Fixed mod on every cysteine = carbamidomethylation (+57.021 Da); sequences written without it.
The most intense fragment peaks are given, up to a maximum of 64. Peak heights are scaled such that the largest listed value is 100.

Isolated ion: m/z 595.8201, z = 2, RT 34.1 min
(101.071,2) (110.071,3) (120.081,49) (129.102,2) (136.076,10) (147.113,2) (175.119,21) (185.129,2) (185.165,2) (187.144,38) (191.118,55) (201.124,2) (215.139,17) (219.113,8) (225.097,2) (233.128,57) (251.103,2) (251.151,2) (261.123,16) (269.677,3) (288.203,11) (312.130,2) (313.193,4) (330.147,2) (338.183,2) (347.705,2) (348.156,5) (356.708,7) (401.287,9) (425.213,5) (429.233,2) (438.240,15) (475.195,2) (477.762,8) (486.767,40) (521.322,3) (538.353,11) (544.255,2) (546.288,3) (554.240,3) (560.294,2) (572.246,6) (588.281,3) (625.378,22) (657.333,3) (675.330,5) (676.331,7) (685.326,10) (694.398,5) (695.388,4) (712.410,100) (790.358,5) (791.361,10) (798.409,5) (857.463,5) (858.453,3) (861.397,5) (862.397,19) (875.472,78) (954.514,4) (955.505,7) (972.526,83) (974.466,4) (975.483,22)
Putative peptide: AFPYSSHLIR - 99%
Modified residues: none; Theoretical neutral mass: 1189.6244 Da; Precursor mass error: +1.1 ppm; Explained intensity: 79%; Order not shown by the fragments: A1-F2, S6-H7
Labelled peaks: 110.071 imm. H | 120.081 imm. F | 136.076 imm. Y | 175.119 y1 | 191.118 a2 | 219.113 b2 | 225.097 int SH | 233.128 int PY-CO | 251.103 int YS | 251.151 int HL | 261.123 int PY | 288.203 y2 | 312.130 int SSH | 313.193 y5++ | 330.147 int PYS-H2O | 338.183 int SHL | 347.705 y6-H2O++ | 348.156 int PYS | 356.708 y6++ | 401.287 y3 | 425.213 int SSHL | 429.233 y7-H2O++ | 438.240 y7++ | 475.195 int YSSH | 477.762 y8-H2O++ | 486.767 y8++ | 521.322 y4-NH3 | 572.246 int PYSSH | 625.378 y5 | 685.326 int PYSSHL | 694.398 y6-H2O | 695.388 y6-NH3 | 712.410 y6 | 790.358 b7 | 857.463 y7-H2O | 858.453 y7-NH3 | 875.472 y7 | 954.514 y8-H2O | 955.505 y8-NH3 | 972.526 y8

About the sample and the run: Sample details: run type: standard. Fragmentation = HCD. These are synthetic peptides, not a digest.